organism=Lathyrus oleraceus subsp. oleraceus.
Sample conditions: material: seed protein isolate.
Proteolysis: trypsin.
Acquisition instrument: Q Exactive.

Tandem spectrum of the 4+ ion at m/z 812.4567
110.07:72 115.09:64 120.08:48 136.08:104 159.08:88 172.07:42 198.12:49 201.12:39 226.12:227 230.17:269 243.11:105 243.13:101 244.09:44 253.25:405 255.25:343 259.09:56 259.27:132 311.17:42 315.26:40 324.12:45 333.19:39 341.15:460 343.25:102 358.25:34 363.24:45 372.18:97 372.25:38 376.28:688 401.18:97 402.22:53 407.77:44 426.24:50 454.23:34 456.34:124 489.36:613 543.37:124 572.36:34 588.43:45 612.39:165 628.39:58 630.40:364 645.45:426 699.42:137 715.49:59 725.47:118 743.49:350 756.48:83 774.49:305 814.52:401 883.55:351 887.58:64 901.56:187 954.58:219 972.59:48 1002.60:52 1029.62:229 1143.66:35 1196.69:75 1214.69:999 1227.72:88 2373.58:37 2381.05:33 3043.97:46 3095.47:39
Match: [TMT6plex]-ILSSIASAGNAIEELYGTPQDIEGVIK[TMT6plex]
Match probability: 0.99
Modified residues: a TMT 6/10/11-plex tag on the N-terminus and a TMT 6/10/11-plex tag on K27
Elemental formula: C139[13C]8H242N32[15N]2O47
Monoisotopic mass: 3245.7801 Da
Precursor mass error: +5.4 ppm
Bonds covered: 19 of 26
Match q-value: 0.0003
Source protein: Alpha-glucan water dikinase 1 (KIW84_043385, A0A9D4XFA3)
Residues: 1441-1467
Organism: Pisum sativum
Residues the ladder does not order: I12-T18, P19-Q20
Fragment ions: {"Y immonium": 136.08, "int(GN)": 172.07, "int(PQ-CO)": 198.12, "int(LS)": 201.12, "int(PQ)": 226.12, "intact tag": 230.17, "int(AGN)": 243.11, "int(IE)": 243.13, "int(QD)": 244.09, "int(EE)": 259.09, "a1": 315.26, "int(PQD)": 341.15, "b1": 343.25, "int(IEE)": 372.18, "y1": 376.28, "int(PQDI)": 454.23, "b2": 456.34, "y2": 489.36, "b3": 543.37, "y3": 588.43, "b4-H2O": 612.39, "b4": 630.40, "y4": 645.45, "a5": 715.49, "b5-H2O": 725.47, "b5": 743.49, "y5-H2O": 756.48, "y5": 774.49, "b6": 814.52, "b7-H2O": 883.55, "y6": 887.58, "b7": 901.56, "b8-H2O": 954.58, "b8": 972.59, "y7": 1002.60, "b9": 1029.62, "b10": 1143.66, "b11-H2O": 1196.69, "b11": 1214.69, "y9": 1227.72}